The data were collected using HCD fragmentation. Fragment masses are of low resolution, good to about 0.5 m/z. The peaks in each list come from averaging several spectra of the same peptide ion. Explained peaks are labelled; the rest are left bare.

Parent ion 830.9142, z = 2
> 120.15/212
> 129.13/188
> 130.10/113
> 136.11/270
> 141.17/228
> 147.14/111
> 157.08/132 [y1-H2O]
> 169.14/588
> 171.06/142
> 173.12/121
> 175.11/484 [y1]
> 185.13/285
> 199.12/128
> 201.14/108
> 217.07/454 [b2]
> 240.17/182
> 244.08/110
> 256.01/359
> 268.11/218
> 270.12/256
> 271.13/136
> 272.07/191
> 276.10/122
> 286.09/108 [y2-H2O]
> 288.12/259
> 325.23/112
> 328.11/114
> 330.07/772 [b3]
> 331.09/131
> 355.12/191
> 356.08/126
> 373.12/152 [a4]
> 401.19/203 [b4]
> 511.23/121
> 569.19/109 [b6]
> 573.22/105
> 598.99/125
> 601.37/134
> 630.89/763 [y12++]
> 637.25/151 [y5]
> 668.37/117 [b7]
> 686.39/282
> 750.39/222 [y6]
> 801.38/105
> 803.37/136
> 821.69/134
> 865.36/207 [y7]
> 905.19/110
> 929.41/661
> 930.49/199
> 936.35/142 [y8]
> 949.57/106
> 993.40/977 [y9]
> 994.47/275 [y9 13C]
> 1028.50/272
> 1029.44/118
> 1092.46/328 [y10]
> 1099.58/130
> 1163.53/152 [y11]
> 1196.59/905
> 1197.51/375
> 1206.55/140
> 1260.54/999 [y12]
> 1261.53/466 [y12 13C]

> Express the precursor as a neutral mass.
Evaluating 2 × (m/z − 1.00728) gives 1659.814 Da.

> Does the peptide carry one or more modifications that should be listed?
Yes. Reportable: oxidation on M14.

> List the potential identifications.
TDLAPAVGADLSVM[Oxidation]ER (prob. 99%)

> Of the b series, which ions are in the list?
b2, b3, b4, b6 and b7.

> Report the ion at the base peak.
The peak at m/z 1260.54 comes from y12, that is, the last 12 residues (PAVGADLSVMER), charge 1+.